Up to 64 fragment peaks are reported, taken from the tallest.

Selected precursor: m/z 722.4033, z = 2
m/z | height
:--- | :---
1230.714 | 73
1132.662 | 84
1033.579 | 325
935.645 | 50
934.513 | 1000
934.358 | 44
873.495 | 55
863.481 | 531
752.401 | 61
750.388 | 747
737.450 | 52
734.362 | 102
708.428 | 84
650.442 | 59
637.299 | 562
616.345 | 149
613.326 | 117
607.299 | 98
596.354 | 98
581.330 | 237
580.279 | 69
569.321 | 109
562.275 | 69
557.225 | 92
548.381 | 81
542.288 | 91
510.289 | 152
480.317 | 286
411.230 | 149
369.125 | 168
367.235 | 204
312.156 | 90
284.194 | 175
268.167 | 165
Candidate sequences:
  DVPVVAILGSGGGFR: almost certain
Modified residues: none
Molecular formula: C65H106N18O19
Calculated monoisotopic mass: 1442.7882 Da
Mass error: +2.7 ppm
Intensity explained: 70%
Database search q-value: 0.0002
Protein: Cytosolic phospholipase A2 (Pla2g4a, P47713)
Position in protein: 186-200
Organism: Mus musculus
Measured neutral mass: 1442.792 Da
Order taken from the database: D1-P3, S10-R15
Annotation: 934.513 -> y10 | 750.388 -> y8 | 637.299 -> y7 | 863.481 -> y9 | 1033.579 -> y11 | 480.317 -> int. PVVAI | 581.330 -> b6 | 367.235 -> int. PVVA | 510.289 -> b5 | 411.230 -> b4 | 312.156 -> b3 | 1132.662 -> y12 | 580.279 -> y6 | 562.275 -> y6-H2O

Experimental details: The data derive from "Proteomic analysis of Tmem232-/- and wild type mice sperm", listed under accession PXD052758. The sample was sourced from Mus musculus. Recorded for this sample: material: sperm from caudal epididymis; time: 8 weeks old; multiplexed genotypes: Tmem232 knockout and wild type. The protease here was trypsin. Measurements were performed with timsTOF Pro as the instrument. Fragment m/z values are singly charged equivalents where a charge could be assigned, and as recorded otherwise.